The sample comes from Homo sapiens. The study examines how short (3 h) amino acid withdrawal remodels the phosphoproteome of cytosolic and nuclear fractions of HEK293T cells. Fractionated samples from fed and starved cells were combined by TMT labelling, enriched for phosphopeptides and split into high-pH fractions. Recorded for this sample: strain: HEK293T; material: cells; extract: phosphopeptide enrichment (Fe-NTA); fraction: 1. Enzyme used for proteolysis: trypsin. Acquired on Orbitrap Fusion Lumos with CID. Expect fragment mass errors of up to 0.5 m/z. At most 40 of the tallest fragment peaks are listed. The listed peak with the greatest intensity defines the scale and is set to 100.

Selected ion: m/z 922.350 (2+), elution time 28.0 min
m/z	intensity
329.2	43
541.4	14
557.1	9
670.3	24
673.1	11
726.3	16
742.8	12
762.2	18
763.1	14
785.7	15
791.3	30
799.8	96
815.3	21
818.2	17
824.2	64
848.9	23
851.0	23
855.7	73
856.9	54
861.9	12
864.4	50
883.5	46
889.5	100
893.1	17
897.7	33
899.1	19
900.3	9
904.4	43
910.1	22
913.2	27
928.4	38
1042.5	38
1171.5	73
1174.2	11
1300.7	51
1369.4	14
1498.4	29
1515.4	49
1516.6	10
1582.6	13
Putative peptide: (tmt)-VPDEEENEES(ph)DNE - 99%
Calculated monoisotopic mass: 1842.6883 Da
Matched intensity: 35%
Cleavages seen: 8 of 12
Protein's organism: Homo sapiens
Neutral mass: 1842.685 Da
Peptide ends: one end was not made by the enzyme
Stretches of unproven order: P2-D3, S10-D11, N12-E13
Identified fragments:
329.2	43	b1
541.4	14	b3
557.1	9	none
670.3	24	b4
673.1	11	y5
726.3	16	none
742.8	12	none
762.2	18	none
763.1	14	none
785.7	15	none
791.3	30	none
799.8	96	none
815.3	21	none
818.2	17	y7-H3PO4
824.2	64	none
848.9	23	none
851.0	23	none
855.7	73	none
856.9	54	none
861.9	12	none
864.4	50	none
883.5	46	none
889.5	100	none
893.1	17	none
897.7	33	none
899.1	19	none
900.3	9	none
904.4	43	none
910.1	22	none
913.2	27	p-H2O++
928.4	38	b6
1042.5	38	b7
1171.5	73	b8
1174.2	11	y9
1300.7	51	b9
1369.4	14	none
1498.4	29	y12-NH3
1515.4	49	y12
1516.6	10	y12 13C
1582.6	13	b11